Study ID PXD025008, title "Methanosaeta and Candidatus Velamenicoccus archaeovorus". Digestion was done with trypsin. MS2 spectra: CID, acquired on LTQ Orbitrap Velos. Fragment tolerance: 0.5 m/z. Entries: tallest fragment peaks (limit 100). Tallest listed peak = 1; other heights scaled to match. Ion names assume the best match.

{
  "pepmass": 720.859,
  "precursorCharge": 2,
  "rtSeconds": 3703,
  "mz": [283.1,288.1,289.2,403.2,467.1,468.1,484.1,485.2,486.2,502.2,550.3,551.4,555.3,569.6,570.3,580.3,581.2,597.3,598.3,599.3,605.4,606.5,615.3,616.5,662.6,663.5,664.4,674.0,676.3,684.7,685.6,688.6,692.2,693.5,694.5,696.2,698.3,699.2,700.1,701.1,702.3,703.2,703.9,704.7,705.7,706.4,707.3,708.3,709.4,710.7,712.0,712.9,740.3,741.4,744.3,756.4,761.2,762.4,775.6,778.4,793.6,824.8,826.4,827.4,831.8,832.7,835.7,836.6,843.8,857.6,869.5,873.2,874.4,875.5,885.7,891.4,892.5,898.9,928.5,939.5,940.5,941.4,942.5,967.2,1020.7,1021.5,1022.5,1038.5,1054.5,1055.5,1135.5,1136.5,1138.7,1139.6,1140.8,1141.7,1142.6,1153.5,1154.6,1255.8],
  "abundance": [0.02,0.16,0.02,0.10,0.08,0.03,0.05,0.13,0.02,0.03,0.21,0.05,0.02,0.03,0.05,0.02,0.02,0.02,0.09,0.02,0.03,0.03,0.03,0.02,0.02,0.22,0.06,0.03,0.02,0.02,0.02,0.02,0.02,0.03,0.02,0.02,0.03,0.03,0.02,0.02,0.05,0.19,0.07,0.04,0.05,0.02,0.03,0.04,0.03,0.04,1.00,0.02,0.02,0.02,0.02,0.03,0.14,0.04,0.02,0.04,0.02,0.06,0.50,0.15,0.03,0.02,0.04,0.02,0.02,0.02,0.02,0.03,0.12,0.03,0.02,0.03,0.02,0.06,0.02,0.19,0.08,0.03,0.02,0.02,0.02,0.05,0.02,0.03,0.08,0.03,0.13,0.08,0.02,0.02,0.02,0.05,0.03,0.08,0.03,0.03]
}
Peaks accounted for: 283.1 b3-NH3 | 288.1 y2 | 403.2 y3 | 484.1 b5-H2O | 485.2 b5-NH3 | 486.2 b5-NH3 isotope | 502.2 b5 | 550.3 y4 | 551.4 y4 isotope | 597.3 b6-H2O | 598.3 b6-NH3 | 599.3 b6-NH3 isotope | 615.3 b6 | 663.5 y5 | 664.4 y5 isotope | 712.0 precursor-H2O++ | 761.2 b7-NH3 | 762.4 b7-NH3 isotope | 778.4 b7 | 826.4 y6 | 827.4 y6 isotope | 874.4 b8-NH3 | 875.5 b8-NH3 isotope | 891.4 b8 | 892.5 b8 isotope | 939.5 y7 | 940.5 y7 isotope | 1021.5 b9-NH3 | 1022.5 b9-NH3 isotope | 1038.5 b9 | 1054.5 y8 | 1055.5 y8 isotope | 1135.5 b10-H2O | 1141.7 y9 | 1142.6 y9 isotope | 1153.5 b10 | 1154.6 b10 isotope | 1255.8 y10
Top hit: QGNSDIYLFDLR (confidence 99%)
Elemental formula: C64H97N17O21; Calculated monoisotopic mass: 1439.7045 Da; Backbone bonds with an ion: 9 of 11; Order not fixed by the main ion series: Q1-G2, L11-R12